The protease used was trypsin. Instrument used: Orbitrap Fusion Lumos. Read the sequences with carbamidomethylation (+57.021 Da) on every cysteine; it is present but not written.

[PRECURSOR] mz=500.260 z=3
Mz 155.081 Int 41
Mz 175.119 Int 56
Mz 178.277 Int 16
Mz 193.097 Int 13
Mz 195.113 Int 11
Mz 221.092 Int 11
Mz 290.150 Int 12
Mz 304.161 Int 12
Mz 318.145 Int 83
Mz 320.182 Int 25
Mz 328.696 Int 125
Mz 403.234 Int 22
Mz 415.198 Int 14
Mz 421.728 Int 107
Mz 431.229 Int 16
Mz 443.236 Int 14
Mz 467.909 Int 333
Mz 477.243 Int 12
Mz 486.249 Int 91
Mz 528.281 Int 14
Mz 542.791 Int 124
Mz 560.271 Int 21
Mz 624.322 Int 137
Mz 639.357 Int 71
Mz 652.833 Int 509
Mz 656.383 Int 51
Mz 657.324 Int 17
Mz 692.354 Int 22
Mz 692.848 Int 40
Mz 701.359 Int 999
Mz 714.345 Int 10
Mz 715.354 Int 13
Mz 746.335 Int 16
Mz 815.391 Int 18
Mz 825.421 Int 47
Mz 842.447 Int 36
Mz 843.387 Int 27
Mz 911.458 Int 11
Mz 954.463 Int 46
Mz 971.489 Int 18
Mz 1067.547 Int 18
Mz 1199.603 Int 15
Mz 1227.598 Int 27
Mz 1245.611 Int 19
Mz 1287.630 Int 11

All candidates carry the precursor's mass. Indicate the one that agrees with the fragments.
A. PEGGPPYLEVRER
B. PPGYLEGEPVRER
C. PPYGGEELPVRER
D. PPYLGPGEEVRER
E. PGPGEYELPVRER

Chosen: B (PPGYLEGEPVRER). Ion matches (b and y): 3 for A, 18 for B, 10 for C, 8 for D and 8 for E.

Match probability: 99%
Assigned peaks: 155.08: internal PG, 175.12: y1+, 193.10: internal GY-CO, 195.11: b2+, 221.09: internal GY, 304.16: y2+, 318.15: internal PGY, 320.18: y5-NH3++, 328.70: y5++, 415.20: b4+, 421.73: y7++, 431.23: internal PGYL, 443.24: y3-NH3+, 467.91: y12+++, 477.24: y8-H2O++, 486.25: y8++, 528.28: b5+, 542.79: y9++, 560.27: internal PGYLE, 624.32: y10++, 639.36: y5-NH3+, 652.83: y11++, 656.38: y5+, 657.32: b6+, 692.35: y12-H2O++, 692.85: y12-NH3++, 701.36: y12++, 714.35: b7+, 815.39: a8+, 825.42: y7-NH3+, 842.45: y7+, 843.39: b8+, 954.46: y8-NH3+, 971.49: y8+, 1067.55: y9-NH3+, 1287.63: y11-NH3+